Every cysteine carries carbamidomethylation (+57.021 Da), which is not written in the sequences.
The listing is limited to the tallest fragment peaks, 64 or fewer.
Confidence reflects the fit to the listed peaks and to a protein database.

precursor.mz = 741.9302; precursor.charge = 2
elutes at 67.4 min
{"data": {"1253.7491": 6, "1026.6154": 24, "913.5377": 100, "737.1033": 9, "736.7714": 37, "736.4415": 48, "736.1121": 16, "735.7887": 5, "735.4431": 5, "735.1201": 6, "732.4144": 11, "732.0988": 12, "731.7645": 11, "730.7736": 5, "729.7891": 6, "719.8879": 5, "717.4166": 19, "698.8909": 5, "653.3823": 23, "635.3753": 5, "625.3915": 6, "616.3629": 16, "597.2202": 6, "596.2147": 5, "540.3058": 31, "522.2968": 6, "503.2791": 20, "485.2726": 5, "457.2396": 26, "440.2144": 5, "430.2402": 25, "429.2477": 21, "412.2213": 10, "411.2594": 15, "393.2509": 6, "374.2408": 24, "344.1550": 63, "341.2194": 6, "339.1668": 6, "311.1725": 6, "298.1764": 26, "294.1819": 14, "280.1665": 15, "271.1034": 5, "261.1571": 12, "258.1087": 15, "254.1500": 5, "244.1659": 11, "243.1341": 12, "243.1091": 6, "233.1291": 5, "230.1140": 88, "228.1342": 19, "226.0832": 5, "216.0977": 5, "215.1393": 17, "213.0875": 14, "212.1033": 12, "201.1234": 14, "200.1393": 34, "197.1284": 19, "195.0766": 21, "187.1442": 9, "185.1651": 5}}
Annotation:
261.16 y3
374.24 y4
503.28 y5
616.36 y6
717.42 y7
913.54 y9
1026.62 y10
1253.75 y12
230.11 b2
344.16 b3
457.24 b4
485.27 y5-H2O
212.10 b2-H2O
213.09 b2-NH3
440.21 b4-NH3
429.25 a4
187.14 internal TL-CO
197.13 internal PV
200.14 internal NI-CO
201.12 internal VT
215.14 internal TL
228.13 internal NI
243.11 internal QN
243.13 internal LE
280.17 internal PVT-H2O
298.18 internal PVT
341.22 internal NII
411.26 internal IPVT
540.31 internal PVTLE
Top candidate: TQNIIPVTLELGGK
Chance of being right: 99%
Other possibilities: -
Formula: C66H115N17O21
Mass error: +0.3 ppm
Explained intensity: 64%
Cleavages seen: 9 of 13
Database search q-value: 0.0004
Peptide ends: one end was not made by the enzyme
Residues whose order the peaks leave open: T1-Q2, P6-V7, G12-K14

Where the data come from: Proteolytic enzyme: trypsin. Acquisition details: instrument Q Exactive, fragmentation HCD.